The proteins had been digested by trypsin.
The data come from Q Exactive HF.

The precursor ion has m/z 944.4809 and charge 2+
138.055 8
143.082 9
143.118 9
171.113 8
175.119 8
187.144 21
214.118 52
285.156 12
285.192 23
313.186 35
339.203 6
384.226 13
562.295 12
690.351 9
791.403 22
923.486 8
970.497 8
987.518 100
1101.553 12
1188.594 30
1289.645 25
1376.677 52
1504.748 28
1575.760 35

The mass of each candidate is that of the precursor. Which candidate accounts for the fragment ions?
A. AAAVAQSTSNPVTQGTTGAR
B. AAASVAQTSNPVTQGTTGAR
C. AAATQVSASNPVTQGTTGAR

AAAVAQSTSNPVTQGTTGAR, listed as A.

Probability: 0.99
Matched peaks:
| m/z | ion |
|---|---|
| 987.518 | y10 |
| 214.118 | b3 |
| 1376.677 | y14 |
| 313.186 | b4 |
| 1575.760 | y16 |
| 1188.594 | y12 |
| 1504.748 | y15 |
| 1289.645 | y13 |
| 285.192 | a4 |
| 791.403 | y8 |
| 384.226 | b5 |
| 1101.553 | y11 |
| 562.295 | y6 |
| 143.118 | int AV-CO |
| 143.082 | b2 |
| 690.351 | y7 |
| 970.497 | y10-NH3 |
| 175.119 | y1 |
| 171.113 | int AV |